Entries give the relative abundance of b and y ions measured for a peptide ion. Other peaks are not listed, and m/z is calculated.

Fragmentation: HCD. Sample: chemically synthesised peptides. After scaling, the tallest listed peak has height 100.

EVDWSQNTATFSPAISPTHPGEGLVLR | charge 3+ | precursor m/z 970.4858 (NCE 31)
175.119 94 y1
229.118 11 b2
288.203 20 y2
344.145 24 b3
372.224 8 y7 2+
387.271 7 y3
489.280 13 y9 2+
530.225 2 b4
557.377 4 y5
588.330 11 y11 2+
617.257 7 b5
631.846 19 y12 2+
686.420 1 y6
745.315 100 b6
772.433 13 y15 2+
815.949 13 y16 2+
840.494 32 y8
859.358 1 b7
940.007 8 y18 2+
960.406 2 b8
975.526 7 y19 2+
977.553 6 y9
1026.050 4 y20 2+
1083.071 11 y21 2+
1112.519 4 b21 2+
1147.100 5 y22 2+
1175.653 10 y11
1262.685 21 y12
1311.627 3 b25 2+
1375.769 3 y13
1446.806 4 y14
1534.681 1 b14
1543.859 14 y15
1630.891 60 y16

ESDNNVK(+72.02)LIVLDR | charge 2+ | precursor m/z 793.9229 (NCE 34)
175.119 100 y1
217.082 13 b2
290.146 15 y2
502.298 21 y4
615.382 16 y5
728.466 27 y6
928.583 27 y7
1027.651 20 y8

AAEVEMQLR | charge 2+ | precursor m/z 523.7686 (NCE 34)
143.081 44 b2
175.119 42 y1
272.124 33 b3
288.203 15 y2
371.193 5 b4
416.262 21 y3
500.235 2 b5
547.302 51 y4
676.345 100 y5
775.413 67 y6
904.456 44 y7
975.493 5 y8

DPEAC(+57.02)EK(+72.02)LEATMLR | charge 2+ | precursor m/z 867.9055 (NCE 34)
175.119 100 y1
213.087 43 b2
288.203 11 y2
342.130 56 b3
413.167 21 b4
520.291 16 y4
591.328 27 y5
720.371 47 y6
833.455 48 y7
1033.571 36 y8
1162.614 32 y9

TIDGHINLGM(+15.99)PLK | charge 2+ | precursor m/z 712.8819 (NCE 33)
147.113 100 y1
215.139 59 b2
260.197 67 y2
330.166 56 b3
387.187 75 b4

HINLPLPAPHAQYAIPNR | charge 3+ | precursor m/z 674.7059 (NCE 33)
175.119 47 y1
251.150 92 b2
288.169 4 b5 2+
344.711 6 b6 2+
365.193 29 b3
386.215 57 y3
393.237 6 b7 2+
431.233 6 y7 2+
478.277 41 b4
499.299 16 y4
535.281 15 y9 2+
545.811 15 b10 2+
570.336 28 y5
583.807 100 y10 2+
645.359 7 b12 2+
667.852 81 y12 2+
688.414 37 b6
724.394 9 y13 2+
726.891 5 b13 2+
733.399 34 y6
762.410 8 b14 2+
772.920 53 y14 2+
829.462 15 y15 2+
856.504 40 b8
861.458 44 y7
886.484 11 y16 2+
932.495 94 y8
1069.554 30 y9
1166.607 74 y10
1237.644 17 y11
1334.696 77 y12
1447.781 8 y13
1544.833 17 y14

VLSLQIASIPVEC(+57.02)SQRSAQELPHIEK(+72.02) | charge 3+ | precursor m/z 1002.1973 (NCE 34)
110.071 21 y1 2+
213.160 33 b2
219.134 7 y1
300.192 13 b3
413.276 9 b4
541.334 18 b5
654.419 16 b6
725.456 12 b7
754.397 30 y12 2+
812.488 100 b8
925.572 43 b9

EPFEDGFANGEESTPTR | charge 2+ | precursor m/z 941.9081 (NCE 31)
175.119 45 y1
227.103 10 b2
276.167 8 y2
373.219 87 y3
374.171 26 b3
474.267 24 y4
561.299 34 y5
618.241 4 b5
633.291 4 y12 2+
675.262 3 b6
819.384 22 y7
822.330 6 b7
876.406 81 y8
893.368 1 b8
990.449 72 y9
1061.486 100 y10
1064.432 3 b10
1208.554 25 y11
1265.576 52 y12
1380.603 33 y13
1509.645 11 y14
1656.714 8 y15
1753.766 1 y16

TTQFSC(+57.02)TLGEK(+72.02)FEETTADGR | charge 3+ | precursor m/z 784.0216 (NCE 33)
175.119 23 y1
203.103 33 b2
232.140 73 y2
331.161 11 b3
347.167 21 y3
418.204 22 y4
478.230 12 b4
519.252 40 y5
565.262 5 b5
620.300 66 y6
749.342 73 y7
762.862 3 y13 2+
878.385 94 y8
996.445 7 b9
1025.453 100 y9
1125.005 24 y19 2+
1225.570 20 y10
1354.612 4 y11
1411.634 17 y12
1524.718 4 y13

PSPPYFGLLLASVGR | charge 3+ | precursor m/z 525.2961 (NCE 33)
175.119 7 y1
185.092 2 b2
232.140 7 y2
282.145 1 b3
301.685 2 y6 2+
331.209 10 y3
379.198 1 b4
418.241 47 y4
489.278 100 y5
542.261 17 b5
602.362 85 y6
689.329 5 b6
715.446 27 y7
746.351 54 b7
828.530 2 y8
859.435 43 b8
885.552 5 y9
972.519 15 b9
1085.603 1 b10
1195.683 1 y11

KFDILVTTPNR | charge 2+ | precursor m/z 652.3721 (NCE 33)
175.119 29 y1
276.171 13 b2
386.215 23 y3
391.198 31 b3
487.262 19 y4
504.282 18 b4
588.310 61 y5
617.366 6 b5
687.378 81 y6
716.434 10 b6
800.462 100 y7
913.547 47 y8
1028.573 87 y9
1175.642 62 y10

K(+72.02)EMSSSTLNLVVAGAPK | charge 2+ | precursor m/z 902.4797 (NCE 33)
147.113 15 y1
244.166 68 y2
315.203 6 y3
330.166 100 b2
372.224 23 y4
443.261 42 y5
461.206 39 b3
542.330 34 y6
548.238 6 b4
641.398 14 y7
754.482 9 y8
868.525 16 y9
981.609 8 y10
1082.657 6 y11
1169.689 11 y12
1256.721 9 y13
1343.753 10 y14
1474.793 8 y15